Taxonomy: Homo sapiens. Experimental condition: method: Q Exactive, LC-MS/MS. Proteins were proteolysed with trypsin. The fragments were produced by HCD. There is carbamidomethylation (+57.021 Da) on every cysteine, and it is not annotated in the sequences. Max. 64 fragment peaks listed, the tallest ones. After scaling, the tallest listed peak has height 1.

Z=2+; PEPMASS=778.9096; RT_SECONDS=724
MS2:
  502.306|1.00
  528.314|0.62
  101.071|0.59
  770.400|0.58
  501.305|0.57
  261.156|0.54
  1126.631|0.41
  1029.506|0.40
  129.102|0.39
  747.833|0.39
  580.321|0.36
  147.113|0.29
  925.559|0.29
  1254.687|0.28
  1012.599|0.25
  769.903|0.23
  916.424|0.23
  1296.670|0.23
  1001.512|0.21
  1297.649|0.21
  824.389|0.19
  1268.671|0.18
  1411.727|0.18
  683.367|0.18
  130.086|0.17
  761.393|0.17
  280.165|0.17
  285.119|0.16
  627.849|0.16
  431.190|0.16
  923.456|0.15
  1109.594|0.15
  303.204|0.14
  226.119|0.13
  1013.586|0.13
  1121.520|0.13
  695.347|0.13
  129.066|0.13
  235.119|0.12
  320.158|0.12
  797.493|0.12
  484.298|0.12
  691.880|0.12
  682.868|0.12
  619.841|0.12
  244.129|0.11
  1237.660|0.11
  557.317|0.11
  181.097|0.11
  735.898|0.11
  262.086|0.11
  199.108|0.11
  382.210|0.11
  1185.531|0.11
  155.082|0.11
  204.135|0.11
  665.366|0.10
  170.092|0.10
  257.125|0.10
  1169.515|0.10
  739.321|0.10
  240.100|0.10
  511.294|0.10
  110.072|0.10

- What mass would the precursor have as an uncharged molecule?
  The value is 1555.805 Da, the product of (m/z − 1.00728) and 2.

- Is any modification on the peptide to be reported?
  The answer is no.

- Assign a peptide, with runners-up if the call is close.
  SSQQNSGARLPGLNK
Assignment confidence: 0.99
Next best: none close

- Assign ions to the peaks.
  528.314  y5+
101.071  imm. Q
770.400  prec-NH3++
261.156  y2+
1126.631  y11+
1029.506  b10+
129.102  y1-H2O+
147.113  y1+
925.559  y9+
1254.687  y12+
1012.599  y10+
769.903  prec-H2O++
916.424  b9+
1296.670  b13+
1001.512  a10+
1268.671  a13+
683.367  y13-NH3++
130.086  y1-NH3+
285.119  b3-H2O+
627.849  y12++
431.190  b4+
129.066  int. GA
797.493  y7+
691.880  y13++
682.868  y13-H2O++
244.129  y2-NH3+
1237.660  y12-NH3+
382.210  int. PGLN
155.082  int. PG
257.125  int. QQ
Likely also present: NM(+15.99)QDMVEDYRNK, charge 2, m/z 779.83; its peaks: b2+ 262.086, y4+ 580.321, y5+ 695.347, y6+ 824.389, y7+ 923.456